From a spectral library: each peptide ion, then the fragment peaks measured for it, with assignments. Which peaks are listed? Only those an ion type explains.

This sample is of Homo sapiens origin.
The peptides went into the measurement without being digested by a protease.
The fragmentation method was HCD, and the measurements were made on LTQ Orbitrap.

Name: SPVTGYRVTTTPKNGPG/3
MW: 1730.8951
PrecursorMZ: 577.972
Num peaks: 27
136.075 15 Y immonium
157.097 43 a2
169.133 22 int. PV-CO
173.091 18 y2
173.128 5 int. VT-CO
185.091 39 b2
197.128 11 int. PV
201.123 11 int. VT
226.154 14 int. PK
230.112 8 y3
266.148 5 b3-H2O
284.159 14 b3
344.155 7 y4
385.207 7 b4
548.959 23 y16^3+
552.276 5 y6-NH3
569.302 29 y6
571.965 5 prec-H2O^3+
665.838 7 y13-NH3^2+
670.352 5 y7
674.352 36 y13^2+
715.870 9 y14-H2O^2+
716.364 21 y14-NH3^2+
724.875 100 y14^2+
765.406 7 y15-H2O^2+
765.897 12 y15-NH3^2+
774.410 55 y15^2+
Estimated confidence: 0.99

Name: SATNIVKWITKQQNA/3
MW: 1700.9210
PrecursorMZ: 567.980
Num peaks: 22
131.081 100 a2
159.076 55 b2
159.091 30 W immonium
204.097 14 y2
329.180 35 int. TNI
487.252 13 b5
550.302 12 y9-NH3^2+
558.811 12 y9^2+
586.320 17 b6
588.310 17 y5
672.329 21 y6-NH3
677.383 12 b12-NH3^2+
689.354 67 y6
713.395 17 y12-NH3^2+
721.909 16 y12^2+
763.919 14 y13-NH3^2+
772.430 38 y13^2+
785.415 12 y7-NH3
802.436 23 y7
900.494 32 b8
988.514 27 y8
1116.617 14 y9
Estimated confidence: 0.99

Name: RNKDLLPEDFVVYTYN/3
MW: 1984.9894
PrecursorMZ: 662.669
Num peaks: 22
120.080 12 F immonium
133.060 50 y1
136.075 100 Y immonium
279.096 10 y2-NH3
296.122 24 y2
342.128 27 int. PED
489.196 13 int. PEDF
514.269 6 b4
541.283 8 b9^2+
588.265 12 int. PEDFV
614.817 25 b10^2+
655.344 7 b11-H2O^2+
664.351 48 b11^2+
687.332 9 int. PEDFVV
712.446 4 a6
713.885 26 b12^2+
740.439 28 b6
836.933 8 b14-H2O^2+
1081.554 7 b9
1228.625 5 b10
1327.697 8 b11
1426.762 6 b12
Estimated confidence: 0.99